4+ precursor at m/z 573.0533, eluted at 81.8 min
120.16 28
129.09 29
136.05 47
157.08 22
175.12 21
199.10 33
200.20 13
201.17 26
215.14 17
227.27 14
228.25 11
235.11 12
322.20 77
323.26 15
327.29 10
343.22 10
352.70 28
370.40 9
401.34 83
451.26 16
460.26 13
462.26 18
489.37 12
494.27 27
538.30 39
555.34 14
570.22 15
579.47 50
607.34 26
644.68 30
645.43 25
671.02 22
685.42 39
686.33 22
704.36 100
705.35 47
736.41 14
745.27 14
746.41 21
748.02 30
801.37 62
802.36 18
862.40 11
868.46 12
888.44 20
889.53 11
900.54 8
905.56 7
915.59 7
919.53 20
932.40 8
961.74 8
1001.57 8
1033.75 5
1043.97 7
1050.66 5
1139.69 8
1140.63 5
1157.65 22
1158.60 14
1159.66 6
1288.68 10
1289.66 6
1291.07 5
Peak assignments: 175.12 y1 +R; 322.20 y2 +F; 494.27 y4 +GD; 607.34 y5 +L; 704.36 y6 +P; 352.70 y6^2; 801.37 y7 +P; 401.34 y7^2; 888.44 y8 +S; 1001.57 y9 +I; 868.46 b7; 1157.65 b10 +SSD; 579.47 b10^2; 1288.68 b11 +M; 745.27 b13^2 +IS; 157.08 y1-H2O; 343.22 a3; 120.16 imm(F); 705.35 y6 isotope; 802.36 y7 isotope; 889.53 y8 isotope; 1158.60 b10 isotope; 1289.66 b11 isotope
Peptide call: EKLRDLLSSDMISPPLGDFR
Confidence: 99%
Modifications: none
Calculated mass: 2288.1835 Da
Share of listed intensity explained: 52%
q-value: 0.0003
Taxon: Homo sapiens
Observed mass: 2288.184 Da

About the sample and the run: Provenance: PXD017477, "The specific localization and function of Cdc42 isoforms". This one is from Homo sapiens. Sample details: strain: HEK; material: cell lysate; extract: GFP-Trap immunoprecipitation, on-bead trypsin/LysC digest; time: 2 days after transfection. Enzyme: trypsin. Setup: Orbitrap Fusion, HCD. Fragments were measured at unit resolution, so match them within 0.5 m/z.